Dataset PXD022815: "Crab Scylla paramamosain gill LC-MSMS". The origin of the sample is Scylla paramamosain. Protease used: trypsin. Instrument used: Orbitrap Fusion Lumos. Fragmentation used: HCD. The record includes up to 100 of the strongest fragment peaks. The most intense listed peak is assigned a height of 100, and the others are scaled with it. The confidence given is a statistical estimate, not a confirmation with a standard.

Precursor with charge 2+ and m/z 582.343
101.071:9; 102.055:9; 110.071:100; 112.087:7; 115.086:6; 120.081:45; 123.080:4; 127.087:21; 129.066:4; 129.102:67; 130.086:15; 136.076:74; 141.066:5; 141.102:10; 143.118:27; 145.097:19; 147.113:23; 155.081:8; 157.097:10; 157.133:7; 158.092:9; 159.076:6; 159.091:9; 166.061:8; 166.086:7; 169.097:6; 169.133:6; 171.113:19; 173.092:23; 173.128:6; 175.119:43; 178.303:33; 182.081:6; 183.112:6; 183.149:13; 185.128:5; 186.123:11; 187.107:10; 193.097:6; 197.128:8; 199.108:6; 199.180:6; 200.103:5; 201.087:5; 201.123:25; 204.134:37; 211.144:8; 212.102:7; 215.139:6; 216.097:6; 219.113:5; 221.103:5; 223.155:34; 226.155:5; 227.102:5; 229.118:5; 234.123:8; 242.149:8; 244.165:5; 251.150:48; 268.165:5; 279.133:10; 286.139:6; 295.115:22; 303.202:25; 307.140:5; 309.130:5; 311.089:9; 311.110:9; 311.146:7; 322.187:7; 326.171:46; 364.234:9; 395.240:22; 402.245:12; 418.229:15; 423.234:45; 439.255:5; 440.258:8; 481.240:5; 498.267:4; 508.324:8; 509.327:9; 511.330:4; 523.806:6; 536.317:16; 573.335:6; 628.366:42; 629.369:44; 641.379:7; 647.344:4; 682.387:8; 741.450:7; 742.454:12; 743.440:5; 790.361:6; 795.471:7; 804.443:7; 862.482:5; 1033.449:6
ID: TALHIPLDVGK
Confidence in the match: high, 99%
Modified residues: none | Elemental formula: C53H90N14O15 | Theoretical neutral mass: 1162.6710 Da | Matched intensity: 40% | Residues the ladder does not order: T1-A2, L3-H4, P6-L7
Fragment matches: {"110.071": "immonium H", "129.102": "y1-H2O", "326.171": "PLD internal", "423.234": "b4", "628.366": "y6", "204.134": "y2", "303.202": "y3", "147.113": "y1", "173.092": "b2", "395.240": "a4", "145.097": "a2", "536.317": "b5", "418.229": "y4", "130.086": "y1-NH3", "186.123": "y2-H2O", "187.107": "y2-NH3", "364.234": "LHI internal", "508.324": "a5", "155.081": "b2-H2O", "322.187": "ALH internal", "741.450": "y7", "573.335": "parent-H2O^2", "439.255": "IPLD internal", "268.165": "b3-H2O"}